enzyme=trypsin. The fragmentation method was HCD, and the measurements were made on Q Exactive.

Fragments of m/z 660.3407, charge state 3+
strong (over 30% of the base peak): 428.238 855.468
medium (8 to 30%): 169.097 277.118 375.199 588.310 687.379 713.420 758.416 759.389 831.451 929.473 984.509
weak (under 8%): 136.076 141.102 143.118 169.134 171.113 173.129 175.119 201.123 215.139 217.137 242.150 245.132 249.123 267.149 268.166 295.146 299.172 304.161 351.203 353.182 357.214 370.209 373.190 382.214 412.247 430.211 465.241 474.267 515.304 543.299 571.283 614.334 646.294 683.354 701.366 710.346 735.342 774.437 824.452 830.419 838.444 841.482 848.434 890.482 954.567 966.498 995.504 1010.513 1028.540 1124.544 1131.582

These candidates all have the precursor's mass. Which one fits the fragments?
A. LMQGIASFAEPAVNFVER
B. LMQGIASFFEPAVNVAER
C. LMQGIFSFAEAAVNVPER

Candidate B, LMQGIASFFEPAVNVAER. b and y ions matched: 12 for A, 20 for B and 12 for C.

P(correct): 0.99
Interpreted peaks:
* 141.102 = internal PA-CO
* 143.118 = internal GI-CO
* 169.097 = internal PA
* 171.113 = internal GI
* 175.119 = y1
* 217.137 = a2
* 242.150 = internal GIA
* 245.132 = b2
* 249.123 = internal FE-CO
* 267.149 = internal FF-CO
* 268.166 = internal PAV
* 277.118 = internal FE
* 295.146 = internal FF
* 299.172 = internal QGI
* 304.161 = y2
* 370.209 = internal QGIA
* 373.190 = b3
* 375.199 = y3
* 428.238 = y8++
* 430.211 = b4
* 474.267 = y4
* 515.304 = a5
* 543.299 = b5
* 571.283 = y5-NH3
* 588.310 = y5
* 614.334 = b6
* 687.379 = y6
* 701.366 = b7
* 710.346 = y13-NH3++
* 758.416 = y7
* 830.419 = b8-H2O
* 838.444 = y8-NH3
* 848.434 = b8
* 855.468 = y8
* 966.498 = y9-H2O
* 984.509 = y9
* 995.504 = b9
* 1124.544 = b10
* 1131.582 = y10